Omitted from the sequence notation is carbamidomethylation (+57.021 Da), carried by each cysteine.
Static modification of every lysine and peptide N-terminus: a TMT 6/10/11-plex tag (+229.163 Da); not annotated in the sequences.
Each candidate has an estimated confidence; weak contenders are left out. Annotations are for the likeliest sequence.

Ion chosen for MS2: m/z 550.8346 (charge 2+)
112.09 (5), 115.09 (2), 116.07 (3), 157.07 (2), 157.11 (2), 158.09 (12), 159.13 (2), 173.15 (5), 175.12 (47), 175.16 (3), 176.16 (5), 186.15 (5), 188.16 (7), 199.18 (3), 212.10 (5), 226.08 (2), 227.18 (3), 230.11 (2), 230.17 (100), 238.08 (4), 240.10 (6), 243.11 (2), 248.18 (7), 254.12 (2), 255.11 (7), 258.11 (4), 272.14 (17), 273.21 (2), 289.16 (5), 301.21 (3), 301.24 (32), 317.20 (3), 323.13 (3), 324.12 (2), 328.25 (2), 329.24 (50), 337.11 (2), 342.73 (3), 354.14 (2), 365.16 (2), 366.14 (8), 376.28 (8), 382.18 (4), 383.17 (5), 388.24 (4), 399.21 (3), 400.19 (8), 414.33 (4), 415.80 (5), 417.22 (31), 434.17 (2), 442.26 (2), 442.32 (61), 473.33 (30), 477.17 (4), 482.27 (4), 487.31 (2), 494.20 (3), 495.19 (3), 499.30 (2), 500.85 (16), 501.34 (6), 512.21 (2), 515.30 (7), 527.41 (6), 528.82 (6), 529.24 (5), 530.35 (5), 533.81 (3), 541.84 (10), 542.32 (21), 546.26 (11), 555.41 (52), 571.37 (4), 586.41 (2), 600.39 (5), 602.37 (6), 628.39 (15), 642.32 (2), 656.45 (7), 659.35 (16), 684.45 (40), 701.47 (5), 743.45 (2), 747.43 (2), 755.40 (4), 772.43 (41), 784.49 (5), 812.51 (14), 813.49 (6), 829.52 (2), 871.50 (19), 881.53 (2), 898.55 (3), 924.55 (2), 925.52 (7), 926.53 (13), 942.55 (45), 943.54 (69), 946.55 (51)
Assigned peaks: R-NH3 immonium (112.09) | y1-H2O+ (157.11) | y1-NH3+ (158.09) | y1+ (175.12) | int LI-CO (199.18) | int LI (227.18) | int EQ-CO (230.11) | tag ion (230.17) | int EQ-H2O (240.10) | int QN (243.11) | int EQ (258.11) | y2-NH3+ (272.14) | y2+ (289.16) | a1+ (301.24) | b1+ (329.24) | y3-H2O+ (399.21) | y3-NH3+ (400.19) | a2+ (414.33) | y3+ (417.22) | b2+ (442.32) | a3+ (527.41) | y4-NH3+ (529.24) | p-NH3++ (542.32) | y4+ (546.26) | b3+ (555.41) | y5-NH3+ (642.32) | a4+ (656.45) | y5+ (659.35) | b4+ (684.45) | y6-NH3+ (755.40) | y6+ (772.43) | b5+ (812.51)
Proposed peptide: VLIEQNR
Assignment confidence: moderate, 65%
Also possible: VLLEQNR [very low, 30%]
Observed mass: 1099.655 Da

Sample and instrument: The study covers Homo sapiens and Mus musculus. Conditions of this sample: method: TMT isobaric labelling, high pH reversed-phase fractionation, nanoLC-MS/MS DDA; fraction: fraction 11. Enzymatic digestion was performed using trypsin. Fragmentation was done with HCD.